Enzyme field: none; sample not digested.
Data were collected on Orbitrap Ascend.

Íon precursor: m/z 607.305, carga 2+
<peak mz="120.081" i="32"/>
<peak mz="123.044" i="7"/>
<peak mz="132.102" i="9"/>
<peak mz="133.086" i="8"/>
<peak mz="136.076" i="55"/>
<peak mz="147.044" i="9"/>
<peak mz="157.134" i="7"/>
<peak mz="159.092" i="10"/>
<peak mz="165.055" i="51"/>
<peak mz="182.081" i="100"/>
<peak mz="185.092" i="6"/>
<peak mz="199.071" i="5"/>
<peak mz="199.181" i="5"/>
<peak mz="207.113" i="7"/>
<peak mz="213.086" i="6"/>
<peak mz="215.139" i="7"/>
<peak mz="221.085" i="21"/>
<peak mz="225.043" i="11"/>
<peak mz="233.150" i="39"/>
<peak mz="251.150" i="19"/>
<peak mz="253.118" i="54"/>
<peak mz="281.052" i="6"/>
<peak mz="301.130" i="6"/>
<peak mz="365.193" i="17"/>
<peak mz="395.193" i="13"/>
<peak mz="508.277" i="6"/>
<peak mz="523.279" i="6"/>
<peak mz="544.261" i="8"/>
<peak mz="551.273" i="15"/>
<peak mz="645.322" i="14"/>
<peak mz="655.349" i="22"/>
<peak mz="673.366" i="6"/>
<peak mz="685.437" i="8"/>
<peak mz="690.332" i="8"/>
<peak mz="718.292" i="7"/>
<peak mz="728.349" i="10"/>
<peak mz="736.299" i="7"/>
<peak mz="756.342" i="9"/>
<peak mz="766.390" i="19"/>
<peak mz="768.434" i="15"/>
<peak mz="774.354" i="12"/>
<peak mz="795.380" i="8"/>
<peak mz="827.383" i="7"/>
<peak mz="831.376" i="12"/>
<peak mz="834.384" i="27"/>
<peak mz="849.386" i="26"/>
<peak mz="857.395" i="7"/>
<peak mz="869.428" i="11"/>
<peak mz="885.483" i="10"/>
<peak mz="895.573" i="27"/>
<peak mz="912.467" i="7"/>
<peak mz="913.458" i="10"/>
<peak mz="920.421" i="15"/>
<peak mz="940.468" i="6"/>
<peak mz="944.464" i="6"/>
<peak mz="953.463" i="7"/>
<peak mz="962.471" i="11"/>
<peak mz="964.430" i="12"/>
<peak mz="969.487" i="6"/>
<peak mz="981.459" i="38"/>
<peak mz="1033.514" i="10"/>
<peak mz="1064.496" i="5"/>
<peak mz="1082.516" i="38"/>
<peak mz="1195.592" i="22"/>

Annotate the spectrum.
120.081 (immonium F); 132.102 (y1); 159.092 (immonium W); 215.139 (y2-H2O); 233.150 (y2); 251.150 (b2); 365.193 (b3); 523.279 (a4); 551.273 (b4); 645.322 (y6-H2O); 834.384 (b7); 953.463 (a8); 964.430 (b8-NH3); 981.459 (b8); 1064.496 (b9-H2O); 1082.516 (b9)

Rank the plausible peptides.
LHNWPDAFTL (prob. 0.99)